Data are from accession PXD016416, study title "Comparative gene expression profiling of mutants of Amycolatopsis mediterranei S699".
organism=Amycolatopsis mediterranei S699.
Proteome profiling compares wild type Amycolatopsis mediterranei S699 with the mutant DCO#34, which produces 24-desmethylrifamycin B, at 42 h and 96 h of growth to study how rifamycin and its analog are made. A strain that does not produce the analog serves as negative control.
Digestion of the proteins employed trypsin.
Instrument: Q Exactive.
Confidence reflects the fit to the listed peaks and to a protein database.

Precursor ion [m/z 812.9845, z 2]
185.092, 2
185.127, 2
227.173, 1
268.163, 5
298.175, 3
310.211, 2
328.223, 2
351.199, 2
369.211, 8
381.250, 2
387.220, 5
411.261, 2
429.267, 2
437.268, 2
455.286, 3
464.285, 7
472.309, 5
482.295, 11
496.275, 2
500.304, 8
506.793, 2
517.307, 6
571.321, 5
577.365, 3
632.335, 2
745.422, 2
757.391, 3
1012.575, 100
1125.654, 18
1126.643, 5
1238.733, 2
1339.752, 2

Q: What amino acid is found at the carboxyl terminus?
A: Residue: arginine (R).

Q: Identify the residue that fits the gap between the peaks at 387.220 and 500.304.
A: It works out to 113.084, which fits leucine or isoleucine (L/I) (residue mass 113.084).

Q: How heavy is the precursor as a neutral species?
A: Subtract 1.00728 from the m/z and multiply the result by 2: 1623.954 Da.

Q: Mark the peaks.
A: y4 at 517.307; y5 +D at 632.335; y6 +L at 745.422; y9 +PGL at 1012.575; y9^2 at 506.793; y10 +L at 1125.654; y11 +L at 1238.733; b2 +LA at 185.127; b4 +TT at 387.220; b5 +L at 500.304; b3-18 at 268.163; b4-18 at 369.211; b5-18 at 482.295; a5 at 472.309; int LL at 227.173; int TLL-18 at 310.211; int TLL at 328.223; int LLPG at 381.250; int TTLL at 429.267; int PGLLD at 496.275

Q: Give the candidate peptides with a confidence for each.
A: LATTLLPGLLDTLQR [secure, 99%]